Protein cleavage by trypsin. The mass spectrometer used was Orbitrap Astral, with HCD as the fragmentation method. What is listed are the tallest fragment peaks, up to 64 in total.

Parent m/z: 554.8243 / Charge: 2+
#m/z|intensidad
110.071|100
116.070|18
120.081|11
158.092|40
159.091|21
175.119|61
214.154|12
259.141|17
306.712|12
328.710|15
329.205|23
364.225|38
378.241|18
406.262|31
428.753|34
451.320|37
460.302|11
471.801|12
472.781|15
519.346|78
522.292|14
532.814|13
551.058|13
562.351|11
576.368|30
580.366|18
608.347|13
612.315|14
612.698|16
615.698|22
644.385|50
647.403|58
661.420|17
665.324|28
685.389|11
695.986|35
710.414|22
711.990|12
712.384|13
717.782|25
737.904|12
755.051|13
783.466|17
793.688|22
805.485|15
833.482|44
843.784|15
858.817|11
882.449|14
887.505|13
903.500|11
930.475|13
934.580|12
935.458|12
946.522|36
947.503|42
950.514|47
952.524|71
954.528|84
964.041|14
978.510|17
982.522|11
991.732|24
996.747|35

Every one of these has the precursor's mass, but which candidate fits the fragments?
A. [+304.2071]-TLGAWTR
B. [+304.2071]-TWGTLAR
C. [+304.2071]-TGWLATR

A, i.e. [+304.2071]-TLGAWTR. Ion types: b and y; matched: 6 for A, 2 for B and 3 for C.

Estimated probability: 98%
Fragment ions:
158.09 → y1-NH3
159.09 → W immonium
175.12 → y1
259.14 → y2-NH3
406.26 → b1
519.35 → b2
576.37 → b3
647.40 → b4
805.49 → a5
833.48 → b5